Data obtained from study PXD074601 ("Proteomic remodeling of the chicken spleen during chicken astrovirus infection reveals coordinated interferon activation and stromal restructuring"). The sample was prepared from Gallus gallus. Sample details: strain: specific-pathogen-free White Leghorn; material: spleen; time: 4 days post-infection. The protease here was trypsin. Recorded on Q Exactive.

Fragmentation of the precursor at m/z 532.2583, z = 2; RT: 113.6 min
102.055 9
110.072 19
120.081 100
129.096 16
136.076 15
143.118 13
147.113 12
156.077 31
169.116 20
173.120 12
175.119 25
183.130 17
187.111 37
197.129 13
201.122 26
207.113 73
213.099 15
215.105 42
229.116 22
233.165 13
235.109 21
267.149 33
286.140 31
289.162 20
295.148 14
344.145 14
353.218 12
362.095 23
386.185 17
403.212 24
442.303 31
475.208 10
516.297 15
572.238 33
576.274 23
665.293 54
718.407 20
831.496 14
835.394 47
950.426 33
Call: LDGLC[Methylthio]IPMR [99%]
Mods: methylthio (MMTS) blocking on C5
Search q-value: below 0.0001
Protein: Low-density lipoprotein receptor-related protein 1 (LRP1, P98157)
Neutral mass: 1062.502 Da
Peak labels: [(665.293, "y5"), (835.394, "y7"), (950.426, "y8"), (286.140, "b3"), (201.122, "a2"), (175.119, "y1"), (403.212, "y3"), (229.116, "b2"), (386.185, "y3-NH3"), (516.297, "y4")]